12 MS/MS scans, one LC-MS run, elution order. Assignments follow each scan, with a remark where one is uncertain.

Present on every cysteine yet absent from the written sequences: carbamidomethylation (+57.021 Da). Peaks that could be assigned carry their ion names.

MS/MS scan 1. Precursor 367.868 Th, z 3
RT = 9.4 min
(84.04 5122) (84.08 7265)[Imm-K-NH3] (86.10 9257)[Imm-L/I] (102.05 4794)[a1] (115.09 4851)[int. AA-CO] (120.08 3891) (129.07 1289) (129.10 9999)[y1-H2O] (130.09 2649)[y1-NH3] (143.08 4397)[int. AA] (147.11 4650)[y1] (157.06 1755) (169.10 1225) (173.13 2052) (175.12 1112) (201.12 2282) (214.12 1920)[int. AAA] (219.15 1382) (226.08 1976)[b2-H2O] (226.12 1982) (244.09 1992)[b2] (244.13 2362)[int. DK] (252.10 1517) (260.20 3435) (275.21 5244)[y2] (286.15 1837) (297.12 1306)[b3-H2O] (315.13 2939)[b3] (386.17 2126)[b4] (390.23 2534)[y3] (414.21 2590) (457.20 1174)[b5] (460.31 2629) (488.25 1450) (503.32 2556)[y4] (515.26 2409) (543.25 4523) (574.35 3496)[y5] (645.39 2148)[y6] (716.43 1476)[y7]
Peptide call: (+42.01)-SNAAAAALDKK
Probability: 0.90
Other possibilities: nothing close
Bonds covered: 9 of 10
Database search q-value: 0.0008

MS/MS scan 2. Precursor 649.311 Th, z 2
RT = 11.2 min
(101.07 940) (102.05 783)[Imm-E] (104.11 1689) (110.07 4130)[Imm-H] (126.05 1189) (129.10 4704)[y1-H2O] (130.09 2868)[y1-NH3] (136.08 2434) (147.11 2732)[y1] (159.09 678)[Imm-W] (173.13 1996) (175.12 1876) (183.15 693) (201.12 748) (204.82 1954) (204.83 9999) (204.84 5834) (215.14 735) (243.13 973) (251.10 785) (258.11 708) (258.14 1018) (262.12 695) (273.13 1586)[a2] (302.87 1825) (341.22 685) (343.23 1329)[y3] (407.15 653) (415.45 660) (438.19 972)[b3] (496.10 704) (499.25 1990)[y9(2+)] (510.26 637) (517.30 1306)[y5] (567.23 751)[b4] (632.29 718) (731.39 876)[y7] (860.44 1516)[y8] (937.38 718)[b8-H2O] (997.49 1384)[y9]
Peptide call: NWHEVN(+0.98)SSPVK
Probability: 0.98
Other possibilities: nothing close
Bonds covered: 6 of 10
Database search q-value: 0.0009
Organism: Mus musculus

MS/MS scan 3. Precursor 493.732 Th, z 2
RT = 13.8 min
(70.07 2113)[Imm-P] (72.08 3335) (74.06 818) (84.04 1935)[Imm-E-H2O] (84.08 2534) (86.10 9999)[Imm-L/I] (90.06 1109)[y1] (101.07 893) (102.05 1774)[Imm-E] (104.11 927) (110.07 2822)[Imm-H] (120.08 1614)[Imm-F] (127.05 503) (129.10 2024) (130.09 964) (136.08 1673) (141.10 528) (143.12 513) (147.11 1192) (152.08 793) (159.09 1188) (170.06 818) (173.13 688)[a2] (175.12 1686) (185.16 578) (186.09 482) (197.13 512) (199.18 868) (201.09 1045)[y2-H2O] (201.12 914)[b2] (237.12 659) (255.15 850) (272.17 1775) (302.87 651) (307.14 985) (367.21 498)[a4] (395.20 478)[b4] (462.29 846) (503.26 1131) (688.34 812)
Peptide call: LSGHPEFEA
Probability: 0.40
Other possibilities: nothing close

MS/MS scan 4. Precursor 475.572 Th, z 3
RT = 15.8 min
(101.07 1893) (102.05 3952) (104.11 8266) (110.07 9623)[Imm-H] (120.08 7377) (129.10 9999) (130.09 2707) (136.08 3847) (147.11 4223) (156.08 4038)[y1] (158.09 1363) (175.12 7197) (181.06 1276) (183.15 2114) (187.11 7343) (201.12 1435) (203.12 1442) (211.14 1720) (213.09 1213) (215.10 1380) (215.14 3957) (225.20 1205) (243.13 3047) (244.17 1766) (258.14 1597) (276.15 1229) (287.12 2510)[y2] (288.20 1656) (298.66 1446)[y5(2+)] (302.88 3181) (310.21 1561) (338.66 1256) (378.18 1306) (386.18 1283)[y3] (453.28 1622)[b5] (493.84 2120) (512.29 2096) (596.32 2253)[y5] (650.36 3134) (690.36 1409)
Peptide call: KAPGVM(+15.99)DNPLVMH
Probability: 0.85
Other possibilities: nothing close
Bonds covered: 5 of 12
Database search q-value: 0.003
Organism: Mus musculus

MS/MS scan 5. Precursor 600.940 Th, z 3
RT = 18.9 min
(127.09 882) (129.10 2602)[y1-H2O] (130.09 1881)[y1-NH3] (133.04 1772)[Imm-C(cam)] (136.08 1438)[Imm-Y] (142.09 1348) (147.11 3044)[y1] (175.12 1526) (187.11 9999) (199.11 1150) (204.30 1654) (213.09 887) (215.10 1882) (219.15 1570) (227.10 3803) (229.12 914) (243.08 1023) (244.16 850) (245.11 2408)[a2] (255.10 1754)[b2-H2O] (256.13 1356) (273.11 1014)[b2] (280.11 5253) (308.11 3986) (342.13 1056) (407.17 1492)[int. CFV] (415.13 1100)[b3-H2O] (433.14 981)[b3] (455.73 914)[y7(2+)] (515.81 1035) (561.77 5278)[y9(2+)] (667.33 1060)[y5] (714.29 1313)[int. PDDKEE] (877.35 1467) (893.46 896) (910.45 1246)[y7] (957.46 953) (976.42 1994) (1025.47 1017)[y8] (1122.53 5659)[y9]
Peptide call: (+42.01)-TECFVPDDKEEYVK
Probability: 0.85
Other possibilities: nothing close
Bonds covered: 7 of 13
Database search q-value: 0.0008
Organism: Mus musculus

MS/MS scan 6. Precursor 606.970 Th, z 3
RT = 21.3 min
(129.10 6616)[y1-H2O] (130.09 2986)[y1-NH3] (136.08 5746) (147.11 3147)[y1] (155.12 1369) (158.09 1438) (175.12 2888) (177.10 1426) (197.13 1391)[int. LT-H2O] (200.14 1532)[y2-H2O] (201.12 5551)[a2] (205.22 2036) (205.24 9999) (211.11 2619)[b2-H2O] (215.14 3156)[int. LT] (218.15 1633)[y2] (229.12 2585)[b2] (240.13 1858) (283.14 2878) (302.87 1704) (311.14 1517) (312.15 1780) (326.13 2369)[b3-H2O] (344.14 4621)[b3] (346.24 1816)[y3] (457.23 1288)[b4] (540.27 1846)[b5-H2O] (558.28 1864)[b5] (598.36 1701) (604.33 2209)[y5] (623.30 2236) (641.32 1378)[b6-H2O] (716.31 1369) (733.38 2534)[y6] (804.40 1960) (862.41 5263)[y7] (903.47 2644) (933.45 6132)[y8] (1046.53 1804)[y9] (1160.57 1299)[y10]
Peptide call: (+42.01)-VSDLTTNLAEEEEKAK
Probability: 0.90
Other possibilities: nothing close
Bonds covered: 13 of 15
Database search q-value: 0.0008
Organism: Mus musculus

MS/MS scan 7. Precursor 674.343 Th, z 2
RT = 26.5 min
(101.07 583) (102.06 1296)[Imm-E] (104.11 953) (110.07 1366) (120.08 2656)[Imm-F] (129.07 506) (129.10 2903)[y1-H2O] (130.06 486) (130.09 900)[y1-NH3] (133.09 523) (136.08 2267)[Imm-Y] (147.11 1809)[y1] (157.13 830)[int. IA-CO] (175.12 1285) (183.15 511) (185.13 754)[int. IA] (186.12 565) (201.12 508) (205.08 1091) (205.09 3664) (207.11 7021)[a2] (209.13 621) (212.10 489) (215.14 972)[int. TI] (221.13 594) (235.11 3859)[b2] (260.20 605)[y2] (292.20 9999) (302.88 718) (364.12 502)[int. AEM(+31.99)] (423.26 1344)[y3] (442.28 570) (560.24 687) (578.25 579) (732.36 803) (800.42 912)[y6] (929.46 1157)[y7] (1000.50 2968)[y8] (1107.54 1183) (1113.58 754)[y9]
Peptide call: SFIAEM(+31.99)TIYIK
Probability: 0.90
Other possibilities: nothing close
Bonds covered: 7 of 10
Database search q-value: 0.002
Organism: Mus musculus

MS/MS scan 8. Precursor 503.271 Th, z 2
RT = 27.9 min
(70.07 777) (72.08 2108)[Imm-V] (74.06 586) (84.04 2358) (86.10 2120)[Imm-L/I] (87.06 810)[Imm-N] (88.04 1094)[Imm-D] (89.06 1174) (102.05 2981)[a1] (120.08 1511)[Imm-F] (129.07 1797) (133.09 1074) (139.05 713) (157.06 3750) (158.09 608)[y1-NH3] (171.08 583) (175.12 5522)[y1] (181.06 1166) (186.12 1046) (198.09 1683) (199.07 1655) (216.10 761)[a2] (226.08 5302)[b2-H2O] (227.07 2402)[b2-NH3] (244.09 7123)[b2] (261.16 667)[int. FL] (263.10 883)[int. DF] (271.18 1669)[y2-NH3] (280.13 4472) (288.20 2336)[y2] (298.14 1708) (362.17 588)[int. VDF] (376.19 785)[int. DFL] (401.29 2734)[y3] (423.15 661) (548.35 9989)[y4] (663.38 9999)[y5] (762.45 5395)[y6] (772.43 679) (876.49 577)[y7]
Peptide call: (+42.01)-SNVDFLLR
Probability: 0.85
Other possibilities: nothing close
Bonds covered: 7 of 7
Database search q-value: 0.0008
Organism: Mus musculus

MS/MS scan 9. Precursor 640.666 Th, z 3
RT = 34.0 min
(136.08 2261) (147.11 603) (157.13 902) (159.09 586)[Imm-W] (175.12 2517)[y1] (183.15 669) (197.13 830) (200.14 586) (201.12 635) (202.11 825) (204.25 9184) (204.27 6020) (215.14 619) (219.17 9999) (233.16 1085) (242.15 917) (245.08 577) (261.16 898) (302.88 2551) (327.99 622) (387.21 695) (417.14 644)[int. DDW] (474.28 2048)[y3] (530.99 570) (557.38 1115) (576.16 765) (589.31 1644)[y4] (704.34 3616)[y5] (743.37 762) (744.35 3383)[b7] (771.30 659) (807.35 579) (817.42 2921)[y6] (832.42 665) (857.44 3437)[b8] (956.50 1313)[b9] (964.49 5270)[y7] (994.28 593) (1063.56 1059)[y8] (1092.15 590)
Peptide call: KVQSDGQ(+0.98)IVFIDDWIR
Probability: 0.50
Other possibilities: KVQ(+0.98)SDGQIVFIDDWIR 0.45
Too few site-determining ions to place the modification firmly.
Organism: Mus musculus

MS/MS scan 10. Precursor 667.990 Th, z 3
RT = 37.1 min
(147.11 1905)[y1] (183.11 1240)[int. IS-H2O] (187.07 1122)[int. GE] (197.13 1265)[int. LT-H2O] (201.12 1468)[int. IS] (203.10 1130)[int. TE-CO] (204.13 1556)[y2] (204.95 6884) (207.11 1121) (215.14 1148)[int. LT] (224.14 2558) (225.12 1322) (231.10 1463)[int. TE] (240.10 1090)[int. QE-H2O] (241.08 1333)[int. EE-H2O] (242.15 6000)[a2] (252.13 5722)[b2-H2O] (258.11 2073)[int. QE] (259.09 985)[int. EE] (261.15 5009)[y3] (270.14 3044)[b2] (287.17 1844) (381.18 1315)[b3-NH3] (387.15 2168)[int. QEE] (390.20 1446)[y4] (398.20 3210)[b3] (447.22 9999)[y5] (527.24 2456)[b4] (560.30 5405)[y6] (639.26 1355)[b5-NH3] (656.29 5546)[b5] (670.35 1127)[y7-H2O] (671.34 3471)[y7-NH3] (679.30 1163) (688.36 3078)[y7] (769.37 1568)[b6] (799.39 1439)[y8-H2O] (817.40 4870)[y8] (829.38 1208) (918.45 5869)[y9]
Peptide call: (+42.01)-NLQEEISDLTEQLGEGGK
Probability: 0.85
Other possibilities: nothing close
Bonds covered: 14 of 17
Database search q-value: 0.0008
Organism: Mus musculus

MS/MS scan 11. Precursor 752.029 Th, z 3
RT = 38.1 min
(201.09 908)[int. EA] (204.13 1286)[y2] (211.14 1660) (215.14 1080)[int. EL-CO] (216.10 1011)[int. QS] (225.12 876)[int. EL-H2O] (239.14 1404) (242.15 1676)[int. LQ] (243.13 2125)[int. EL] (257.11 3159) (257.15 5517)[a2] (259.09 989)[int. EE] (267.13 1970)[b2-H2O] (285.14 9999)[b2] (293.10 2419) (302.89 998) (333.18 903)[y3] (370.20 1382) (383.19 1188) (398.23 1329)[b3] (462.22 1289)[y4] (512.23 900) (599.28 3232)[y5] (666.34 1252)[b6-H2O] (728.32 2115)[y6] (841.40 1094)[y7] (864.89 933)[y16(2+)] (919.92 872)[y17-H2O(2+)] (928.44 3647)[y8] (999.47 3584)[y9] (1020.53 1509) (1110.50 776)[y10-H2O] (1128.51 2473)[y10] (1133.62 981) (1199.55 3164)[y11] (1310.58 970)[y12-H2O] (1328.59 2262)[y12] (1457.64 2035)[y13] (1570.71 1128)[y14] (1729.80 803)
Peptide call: (+42.01)-LELQSALEEAEASLEHEEGK
Probability: 0.85
Other possibilities: nothing close
Bonds covered: 16 of 19
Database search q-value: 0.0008

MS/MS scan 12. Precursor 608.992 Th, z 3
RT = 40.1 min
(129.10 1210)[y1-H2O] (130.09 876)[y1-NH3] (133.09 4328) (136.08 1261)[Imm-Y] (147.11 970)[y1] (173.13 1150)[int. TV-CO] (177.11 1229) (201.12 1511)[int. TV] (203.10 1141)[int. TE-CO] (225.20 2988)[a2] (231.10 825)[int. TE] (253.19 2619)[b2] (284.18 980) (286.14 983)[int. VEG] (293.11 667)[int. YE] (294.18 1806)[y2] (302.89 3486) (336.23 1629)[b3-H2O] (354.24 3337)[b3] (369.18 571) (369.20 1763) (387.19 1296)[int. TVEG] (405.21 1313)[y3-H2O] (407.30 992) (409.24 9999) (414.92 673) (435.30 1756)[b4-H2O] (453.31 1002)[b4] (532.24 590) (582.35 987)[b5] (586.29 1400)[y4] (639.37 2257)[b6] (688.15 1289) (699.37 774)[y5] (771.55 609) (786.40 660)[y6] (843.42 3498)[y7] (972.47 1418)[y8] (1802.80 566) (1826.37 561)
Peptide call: (+26.02)-ILTVEGLTEGSLYEFK
Probability: 0.90
Other possibilities: nothing close
Bonds covered: 12 of 15
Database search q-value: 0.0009
Organism: Mus musculus

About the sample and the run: The sample was taken from Mus musculus. The sample: treatment: anti-MCCA antibody pull-down. For digestion, trypsin was used. Fragmentation: HCD; instrument: Q Exactive.